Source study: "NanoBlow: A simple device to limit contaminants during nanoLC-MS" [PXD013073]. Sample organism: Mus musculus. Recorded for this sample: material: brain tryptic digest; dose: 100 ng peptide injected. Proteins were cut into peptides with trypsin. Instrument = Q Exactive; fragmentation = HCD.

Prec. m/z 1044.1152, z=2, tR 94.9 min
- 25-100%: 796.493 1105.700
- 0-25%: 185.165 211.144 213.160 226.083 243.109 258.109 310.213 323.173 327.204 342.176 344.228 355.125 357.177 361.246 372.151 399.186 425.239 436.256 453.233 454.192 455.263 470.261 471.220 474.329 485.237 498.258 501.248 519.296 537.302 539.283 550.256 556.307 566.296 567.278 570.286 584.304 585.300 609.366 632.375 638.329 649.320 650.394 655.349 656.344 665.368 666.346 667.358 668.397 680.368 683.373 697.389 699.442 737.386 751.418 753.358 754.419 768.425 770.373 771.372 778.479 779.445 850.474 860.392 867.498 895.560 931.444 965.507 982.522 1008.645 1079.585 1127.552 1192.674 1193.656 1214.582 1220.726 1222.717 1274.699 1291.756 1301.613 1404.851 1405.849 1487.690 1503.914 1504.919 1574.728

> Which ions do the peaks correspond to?
361.25 y3 +TIK | 474.33 y4 +L | 699.44 y6 +PQ | 796.49 y7 +P | 895.56 y8 +V | 1008.65 y9 +L | 1105.70 y10 +P | 1220.73 y11 +D | 1291.76 y12 +A | 1404.85 y13 +L | 1503.91 y14 +V | 213.16 b2 +LV | 327.20 b3 +N | 455.26 b4 +Q | 584.30 b5 +E | 683.37 b6 +V | 867.50 b8 +LA | 982.52 b9 +D | 1079.59 b10 +P | 778.48 y7-H2O | 566.30 b5-H2O | 567.28 b5-NH3 | 665.37 b6-H2O | 666.35 b6-NH3 | 850.47 b8-NH3 | 1274.70 b12-NH3 | 185.17 a2 | 556.31 a5 | 211.14 internal PL | 243.11 internal NQ | 258.11 internal QE | 310.21 internal PLV | 323.17 internal PPQ | 342.18 internal VNQ | 357.18 internal QEV | 372.15 internal NQE | 425.24 internal DPLV | 436.26 internal PPQL | 470.26 internal QEVL | 471.22 internal VNQE | 537.30 internal PPQLT | 632.38 internal PLVPPQ | 1405.85 y13 M+1 | 1504.92 y14 M+1

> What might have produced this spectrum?
#1 LVNQEVLADPLVPPQLTIK: 99%

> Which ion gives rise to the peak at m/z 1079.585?
m/z 1079.585 is identified as b10, representing the first 10 residues (LVNQEVLADP), charge 1+.

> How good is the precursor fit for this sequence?
That is an error of +5.8 ppm, since the calculated m/z is 1044.1092.

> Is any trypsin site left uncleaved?
It has none.

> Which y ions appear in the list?
y3, y4, y6, y7, y8, y9, y10, y11, y12, y13 and y14.